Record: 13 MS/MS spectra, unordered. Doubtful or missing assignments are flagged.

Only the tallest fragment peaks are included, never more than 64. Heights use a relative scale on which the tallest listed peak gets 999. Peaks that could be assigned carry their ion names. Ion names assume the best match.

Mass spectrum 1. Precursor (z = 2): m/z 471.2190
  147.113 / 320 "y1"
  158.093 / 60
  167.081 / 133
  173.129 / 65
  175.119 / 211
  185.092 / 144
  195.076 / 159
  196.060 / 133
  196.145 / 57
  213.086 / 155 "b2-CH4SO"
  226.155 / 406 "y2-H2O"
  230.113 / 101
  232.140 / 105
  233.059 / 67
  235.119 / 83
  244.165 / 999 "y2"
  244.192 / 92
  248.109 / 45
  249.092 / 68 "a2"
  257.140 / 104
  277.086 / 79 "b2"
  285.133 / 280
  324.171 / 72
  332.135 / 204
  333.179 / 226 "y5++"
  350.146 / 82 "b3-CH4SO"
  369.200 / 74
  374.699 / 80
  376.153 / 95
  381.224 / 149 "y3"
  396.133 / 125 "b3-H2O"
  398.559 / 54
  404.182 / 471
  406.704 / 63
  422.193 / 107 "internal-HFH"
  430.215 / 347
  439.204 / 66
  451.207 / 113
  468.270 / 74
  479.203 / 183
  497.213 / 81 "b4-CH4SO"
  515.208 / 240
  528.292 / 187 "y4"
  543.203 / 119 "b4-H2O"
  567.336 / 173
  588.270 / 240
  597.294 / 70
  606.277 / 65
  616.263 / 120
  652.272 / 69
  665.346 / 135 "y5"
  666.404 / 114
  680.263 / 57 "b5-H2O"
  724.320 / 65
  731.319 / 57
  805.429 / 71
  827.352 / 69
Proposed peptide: EM(ox)HFHPK
How sure: 99%
Calculated mass: 940.4225 Da; Intensity explained: 39%; Protein's organism: Homo sapiens

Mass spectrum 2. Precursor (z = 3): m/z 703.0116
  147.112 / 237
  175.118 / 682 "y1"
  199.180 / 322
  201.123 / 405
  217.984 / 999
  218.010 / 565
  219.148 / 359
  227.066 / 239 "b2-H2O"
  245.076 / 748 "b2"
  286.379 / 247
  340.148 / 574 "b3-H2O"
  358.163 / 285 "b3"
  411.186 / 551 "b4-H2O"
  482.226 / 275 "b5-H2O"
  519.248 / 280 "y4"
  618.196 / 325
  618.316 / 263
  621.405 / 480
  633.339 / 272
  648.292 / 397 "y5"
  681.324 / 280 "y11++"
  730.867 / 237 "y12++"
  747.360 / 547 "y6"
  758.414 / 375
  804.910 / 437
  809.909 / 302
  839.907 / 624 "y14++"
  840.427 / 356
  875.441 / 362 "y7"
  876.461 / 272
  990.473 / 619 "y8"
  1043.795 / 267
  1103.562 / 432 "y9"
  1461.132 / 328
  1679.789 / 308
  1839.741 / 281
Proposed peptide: EDLAAFVEELDKVESQER
How sure: 99%
Calculated mass: 2106.0117 Da; Intensity explained: 49%; Protein's organism: Homo sapiens

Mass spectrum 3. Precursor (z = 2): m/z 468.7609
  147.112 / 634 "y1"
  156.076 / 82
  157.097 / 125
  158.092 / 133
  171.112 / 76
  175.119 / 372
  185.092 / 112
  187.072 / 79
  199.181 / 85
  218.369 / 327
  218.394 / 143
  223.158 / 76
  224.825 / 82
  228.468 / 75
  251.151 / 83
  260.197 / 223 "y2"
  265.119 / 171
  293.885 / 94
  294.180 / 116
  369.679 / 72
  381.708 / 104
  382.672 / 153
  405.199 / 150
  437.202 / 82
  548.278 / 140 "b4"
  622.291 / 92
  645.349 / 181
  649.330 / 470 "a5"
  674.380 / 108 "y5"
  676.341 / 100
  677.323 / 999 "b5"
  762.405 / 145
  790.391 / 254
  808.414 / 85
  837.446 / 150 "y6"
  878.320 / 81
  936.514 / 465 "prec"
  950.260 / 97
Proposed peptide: VYREELK
How sure: 99%
Calculated mass: 935.5076 Da; Intensity explained: 45%; Protein's organism: Homo sapiens

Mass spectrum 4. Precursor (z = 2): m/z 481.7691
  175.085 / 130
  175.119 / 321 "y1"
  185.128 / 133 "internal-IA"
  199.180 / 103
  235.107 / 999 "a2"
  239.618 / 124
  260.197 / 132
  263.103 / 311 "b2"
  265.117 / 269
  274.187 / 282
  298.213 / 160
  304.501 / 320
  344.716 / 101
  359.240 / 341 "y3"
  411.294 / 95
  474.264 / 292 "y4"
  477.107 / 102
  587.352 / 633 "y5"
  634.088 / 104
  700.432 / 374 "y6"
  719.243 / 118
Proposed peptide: DFLLDIAR
How sure: 99%
Calculated mass: 961.5233 Da; Intensity explained: 63%

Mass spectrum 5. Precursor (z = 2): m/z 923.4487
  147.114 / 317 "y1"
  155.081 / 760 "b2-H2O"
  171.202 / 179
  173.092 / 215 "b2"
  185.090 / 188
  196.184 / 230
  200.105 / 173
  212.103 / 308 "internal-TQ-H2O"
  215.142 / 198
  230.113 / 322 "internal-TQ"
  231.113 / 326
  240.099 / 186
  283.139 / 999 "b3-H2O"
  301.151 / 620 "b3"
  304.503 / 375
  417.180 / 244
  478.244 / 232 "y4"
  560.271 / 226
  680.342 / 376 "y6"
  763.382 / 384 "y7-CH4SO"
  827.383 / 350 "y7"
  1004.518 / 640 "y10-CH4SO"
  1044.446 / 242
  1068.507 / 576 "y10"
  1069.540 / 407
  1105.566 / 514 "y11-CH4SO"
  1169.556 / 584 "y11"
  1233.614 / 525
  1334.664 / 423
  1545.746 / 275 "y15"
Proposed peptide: ATQFTGATGAIM(ox)TTETTK
How sure: 90%
Calculated mass: 1844.8826 Da; Intensity explained: 66%; Protein's organism: Homo sapiens

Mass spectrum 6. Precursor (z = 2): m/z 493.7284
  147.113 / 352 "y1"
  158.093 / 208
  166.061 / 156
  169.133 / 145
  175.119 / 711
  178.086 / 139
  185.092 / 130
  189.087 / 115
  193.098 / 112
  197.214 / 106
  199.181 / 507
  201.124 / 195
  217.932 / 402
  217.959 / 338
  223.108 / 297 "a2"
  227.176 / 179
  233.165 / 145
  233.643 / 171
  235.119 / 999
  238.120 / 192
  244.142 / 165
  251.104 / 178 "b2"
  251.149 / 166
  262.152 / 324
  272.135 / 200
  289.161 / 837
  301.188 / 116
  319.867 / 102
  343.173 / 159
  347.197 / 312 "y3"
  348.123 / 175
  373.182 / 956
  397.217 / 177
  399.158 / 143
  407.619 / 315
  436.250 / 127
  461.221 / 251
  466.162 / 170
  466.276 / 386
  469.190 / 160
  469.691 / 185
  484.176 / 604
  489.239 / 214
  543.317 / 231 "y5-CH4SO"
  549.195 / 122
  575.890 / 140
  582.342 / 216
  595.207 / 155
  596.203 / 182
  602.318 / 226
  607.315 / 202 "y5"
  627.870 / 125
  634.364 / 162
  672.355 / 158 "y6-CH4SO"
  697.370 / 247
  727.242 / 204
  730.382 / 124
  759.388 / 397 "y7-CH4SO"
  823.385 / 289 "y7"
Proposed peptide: YSEIM(ox)AEK
How sure: 90%
Calculated mass: 985.4426 Da; Intensity explained: 16%; Protein's organism: Homo sapiens

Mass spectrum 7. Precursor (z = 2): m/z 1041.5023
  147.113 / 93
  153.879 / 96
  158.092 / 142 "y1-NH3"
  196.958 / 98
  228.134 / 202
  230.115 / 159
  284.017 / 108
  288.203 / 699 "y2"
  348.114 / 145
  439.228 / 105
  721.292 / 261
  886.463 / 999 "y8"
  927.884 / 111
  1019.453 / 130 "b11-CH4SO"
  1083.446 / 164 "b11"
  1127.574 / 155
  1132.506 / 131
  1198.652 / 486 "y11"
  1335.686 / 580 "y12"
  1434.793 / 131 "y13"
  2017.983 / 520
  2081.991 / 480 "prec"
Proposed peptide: M(ox)EGGGAEVHAQLPSLEGDLR
How sure: 90%
Calculated mass: 2080.9848 Da; Intensity explained: 64%; Protein's organism: Homo sapiens

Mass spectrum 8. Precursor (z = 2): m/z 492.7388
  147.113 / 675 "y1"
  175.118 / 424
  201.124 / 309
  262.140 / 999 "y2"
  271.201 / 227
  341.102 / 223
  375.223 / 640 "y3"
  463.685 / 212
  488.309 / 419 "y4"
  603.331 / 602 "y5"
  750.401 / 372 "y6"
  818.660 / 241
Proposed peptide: M(ox)SFDIIDK
How sure: 99%
Calculated mass: 983.4634 Da; Intensity explained: 69%; Protein's organism: Homo sapiens

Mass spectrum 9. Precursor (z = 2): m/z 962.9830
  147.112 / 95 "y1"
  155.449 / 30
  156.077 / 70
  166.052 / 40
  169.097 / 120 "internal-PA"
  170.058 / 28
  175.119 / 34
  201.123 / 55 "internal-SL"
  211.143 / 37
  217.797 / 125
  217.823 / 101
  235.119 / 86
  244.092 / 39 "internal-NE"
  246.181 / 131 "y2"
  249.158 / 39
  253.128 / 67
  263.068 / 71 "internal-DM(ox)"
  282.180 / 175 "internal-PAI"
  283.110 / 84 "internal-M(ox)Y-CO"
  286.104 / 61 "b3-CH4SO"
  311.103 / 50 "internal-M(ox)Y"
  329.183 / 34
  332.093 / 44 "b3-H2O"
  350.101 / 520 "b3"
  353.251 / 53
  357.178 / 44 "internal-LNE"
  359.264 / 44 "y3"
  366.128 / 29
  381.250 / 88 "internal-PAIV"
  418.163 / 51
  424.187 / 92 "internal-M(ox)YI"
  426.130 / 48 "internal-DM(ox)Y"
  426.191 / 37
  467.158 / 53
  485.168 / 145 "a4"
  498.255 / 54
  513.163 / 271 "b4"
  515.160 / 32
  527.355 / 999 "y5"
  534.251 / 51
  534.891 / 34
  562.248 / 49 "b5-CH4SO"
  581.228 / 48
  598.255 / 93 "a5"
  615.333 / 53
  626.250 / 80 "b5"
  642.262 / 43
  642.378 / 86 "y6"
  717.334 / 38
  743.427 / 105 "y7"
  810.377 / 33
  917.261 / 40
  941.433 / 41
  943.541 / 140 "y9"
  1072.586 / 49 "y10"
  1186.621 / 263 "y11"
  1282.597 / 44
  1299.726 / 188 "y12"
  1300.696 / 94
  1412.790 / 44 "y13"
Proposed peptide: SDM(ox)YILNESLTDPAIVK
How sure: 99%
Calculated mass: 1923.9499 Da; Intensity explained: 74%; Protein's organism: Homo sapiens

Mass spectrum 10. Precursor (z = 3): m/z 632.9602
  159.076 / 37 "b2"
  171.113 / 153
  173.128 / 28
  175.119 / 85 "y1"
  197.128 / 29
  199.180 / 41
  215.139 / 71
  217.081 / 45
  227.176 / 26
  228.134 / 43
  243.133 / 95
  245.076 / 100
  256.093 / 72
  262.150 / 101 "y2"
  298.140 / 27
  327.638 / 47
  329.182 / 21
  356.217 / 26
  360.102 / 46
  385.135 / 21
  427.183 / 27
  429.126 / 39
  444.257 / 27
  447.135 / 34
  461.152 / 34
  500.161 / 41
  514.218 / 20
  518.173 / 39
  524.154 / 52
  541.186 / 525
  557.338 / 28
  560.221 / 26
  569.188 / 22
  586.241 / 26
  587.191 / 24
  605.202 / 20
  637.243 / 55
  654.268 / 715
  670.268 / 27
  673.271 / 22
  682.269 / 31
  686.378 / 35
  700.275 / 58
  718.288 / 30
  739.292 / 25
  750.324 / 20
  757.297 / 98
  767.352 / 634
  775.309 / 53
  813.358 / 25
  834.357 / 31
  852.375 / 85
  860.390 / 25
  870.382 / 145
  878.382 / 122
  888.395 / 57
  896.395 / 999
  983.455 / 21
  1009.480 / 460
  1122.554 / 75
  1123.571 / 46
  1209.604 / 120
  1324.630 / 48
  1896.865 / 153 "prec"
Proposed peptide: TGHSGASSQGTFTLDTSSR
How sure: 90%
Calculated mass: 1895.8609 Da; Intensity explained: 6%; Protein's organism: Homo sapiens

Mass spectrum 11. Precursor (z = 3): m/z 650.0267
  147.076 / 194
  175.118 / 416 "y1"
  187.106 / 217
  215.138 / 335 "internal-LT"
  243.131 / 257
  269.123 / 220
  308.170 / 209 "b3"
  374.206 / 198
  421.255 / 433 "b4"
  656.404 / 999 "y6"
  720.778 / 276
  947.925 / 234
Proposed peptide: HGLIPLVNSM(ox)DVPGILTR
How sure: 60%

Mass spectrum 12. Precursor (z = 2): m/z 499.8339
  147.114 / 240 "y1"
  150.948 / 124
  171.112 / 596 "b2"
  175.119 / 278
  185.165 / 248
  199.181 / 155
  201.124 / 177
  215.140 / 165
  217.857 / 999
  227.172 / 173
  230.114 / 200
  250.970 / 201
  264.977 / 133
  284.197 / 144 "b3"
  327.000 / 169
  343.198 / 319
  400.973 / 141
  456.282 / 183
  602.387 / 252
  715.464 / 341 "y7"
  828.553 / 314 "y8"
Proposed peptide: VAIALLGLTK
How sure: 90%
Calculated mass: 997.6536 Da; Intensity explained: 29%; Protein's organism: Homo sapiens

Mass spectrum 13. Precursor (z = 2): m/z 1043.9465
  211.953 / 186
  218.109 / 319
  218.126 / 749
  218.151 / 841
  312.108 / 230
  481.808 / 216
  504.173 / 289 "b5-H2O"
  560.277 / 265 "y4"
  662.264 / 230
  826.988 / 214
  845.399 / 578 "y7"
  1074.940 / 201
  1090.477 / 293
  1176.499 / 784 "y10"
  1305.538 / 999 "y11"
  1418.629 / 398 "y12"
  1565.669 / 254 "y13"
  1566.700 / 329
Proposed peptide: ASM(ox)SEFLESEDGEVEQQR
How sure: 90%
Calculated mass: 2085.8797 Da; Intensity explained: 48%; Protein's organism: Homo sapiens

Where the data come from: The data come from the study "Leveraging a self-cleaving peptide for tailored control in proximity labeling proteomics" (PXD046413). Organism of origin: Homo sapiens. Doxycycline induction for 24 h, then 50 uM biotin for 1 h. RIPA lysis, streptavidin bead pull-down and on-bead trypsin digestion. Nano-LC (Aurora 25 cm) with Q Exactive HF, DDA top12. Digested with trypsin. Which instrument? Q Exactive HF. The peak lists were processed by MaxQuant, which moves fragments of known charge to their 1+ m/z.